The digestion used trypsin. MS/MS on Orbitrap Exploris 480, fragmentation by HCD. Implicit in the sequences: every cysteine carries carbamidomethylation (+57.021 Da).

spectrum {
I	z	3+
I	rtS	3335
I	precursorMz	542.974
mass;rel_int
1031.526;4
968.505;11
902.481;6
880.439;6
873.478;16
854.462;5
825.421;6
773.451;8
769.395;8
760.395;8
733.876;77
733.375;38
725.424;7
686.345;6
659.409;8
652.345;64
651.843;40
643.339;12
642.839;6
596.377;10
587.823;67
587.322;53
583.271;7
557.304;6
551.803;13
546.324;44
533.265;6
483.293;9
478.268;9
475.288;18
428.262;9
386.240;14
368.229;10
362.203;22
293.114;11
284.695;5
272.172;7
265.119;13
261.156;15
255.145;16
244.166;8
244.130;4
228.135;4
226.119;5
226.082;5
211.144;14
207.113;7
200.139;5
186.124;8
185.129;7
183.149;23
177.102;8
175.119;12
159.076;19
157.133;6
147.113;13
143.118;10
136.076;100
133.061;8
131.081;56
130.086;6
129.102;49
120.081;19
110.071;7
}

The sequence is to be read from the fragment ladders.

The neutral mass calculated from the precursor m/z 542.974 and charge 3+ is 1625.900 Da.

y ions read from the C-terminal end; the starting point is water plus a proton (19.018):
y1 147.113: +128.095 = K
y2 261.156: +114.043 = N
y3 362.203: +101.047 = T
y4 475.288: +113.085 = L/I
y5 546.324: +71.036 = A
y6 659.409: +113.085 = L/I
y7 773.451: +114.042 = N
From the final y ion to the whole peptide (MH+): 853.46 = a gap that this step does not resolve

Reading from the N-terminal end, the b series starts at a proton (1.007):
b(n) 386.240: +385.233 = a gap that this step does not resolve
b(n) 483.293: +97.053 = P
b(n) 596.377: +113.084 = L/I
b(n) 725.424: +129.047 = E
b(n) 854.462: +129.038 = E
b(n) 968.505: +114.043 = N

What the steps support is <gap 385.233>PLEENLALTNK; they leave the rest open. Mass does not tell L from I, so L stands for either.

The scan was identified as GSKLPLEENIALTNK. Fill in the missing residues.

GSKL accounts for the 385.233 gap (calc. 385.233).
Whole peptide: calculated 1625.899 Da, measured 1625.900.

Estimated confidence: confident, 99%
Annotation:
131.081,y2++
129.102,y1-H2O
546.324,y5
362.203,y3
475.288,y4
255.145,b3-H2O
261.156,y2
386.240,b4
147.113,y1
968.505,b9
596.377,b6
368.229,b4-H2O
483.293,b5
773.451,y7
659.409,y6
725.424,b7
583.271,internal PLEEN
130.086,y1-NH3
854.462,b8
244.130,y2-NH3